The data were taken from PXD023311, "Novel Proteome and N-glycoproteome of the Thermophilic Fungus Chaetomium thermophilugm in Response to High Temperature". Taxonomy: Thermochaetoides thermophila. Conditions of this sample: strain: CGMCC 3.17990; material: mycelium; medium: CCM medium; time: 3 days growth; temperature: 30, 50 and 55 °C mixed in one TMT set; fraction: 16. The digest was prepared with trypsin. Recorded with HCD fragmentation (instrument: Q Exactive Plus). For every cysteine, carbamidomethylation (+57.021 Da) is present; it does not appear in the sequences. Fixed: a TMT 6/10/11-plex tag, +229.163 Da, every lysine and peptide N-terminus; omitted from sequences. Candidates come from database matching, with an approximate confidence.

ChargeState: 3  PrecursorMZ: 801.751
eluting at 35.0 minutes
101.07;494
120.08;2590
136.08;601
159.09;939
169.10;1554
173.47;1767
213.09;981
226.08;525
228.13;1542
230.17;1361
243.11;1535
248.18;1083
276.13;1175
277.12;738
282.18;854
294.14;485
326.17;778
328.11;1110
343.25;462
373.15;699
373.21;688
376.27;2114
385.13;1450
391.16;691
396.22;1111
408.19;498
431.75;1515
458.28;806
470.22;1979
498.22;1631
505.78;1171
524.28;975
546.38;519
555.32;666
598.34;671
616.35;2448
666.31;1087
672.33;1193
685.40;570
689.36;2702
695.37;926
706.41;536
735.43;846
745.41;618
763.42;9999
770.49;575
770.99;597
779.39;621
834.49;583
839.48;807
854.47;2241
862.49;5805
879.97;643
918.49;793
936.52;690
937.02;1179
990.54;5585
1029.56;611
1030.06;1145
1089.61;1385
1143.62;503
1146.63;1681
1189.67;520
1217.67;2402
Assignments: y2 294.14; y3 408.19; y6 689.36; b1 343.25; b2 458.28; b4 616.35; b5 763.42; b6 862.49; b7 990.54; b8 1089.61; b9 1146.63; b10 1217.67; y2-18 276.13; y2-17 277.12; y3-17 391.16; y6-17 672.33; b4-18 598.34; b5-18 745.41; a5 735.43; a6 834.49; a10 1189.67; internal AP 169.10; internal PD 213.09; internal VQ 228.13; internal NQ 243.11; internal LPA 282.18; internal PDD 328.11; internal PDDG 385.13; internal PAIN 396.22; internal PDDGL 498.22; internal PAINQ 524.28; immonium Q 101.07; immonium F 120.08; cleaved tag 230.17
Leading candidate: LDGTFVQVGAPDDGLPAINQF, 99%
Mods: only the fixed ones; Calculated monoisotopic mass: 2402.2321 Da; Backbone bonds with an ion: 12 of 20; Protein match: alcohol dehydrogenase (NADP(+)) (CTHT_0000590, G0RYU3); Taxon: Chaetomium thermophilum; Order taken from the database: G3-T4, P11-L15, P16-I18, Q20-F21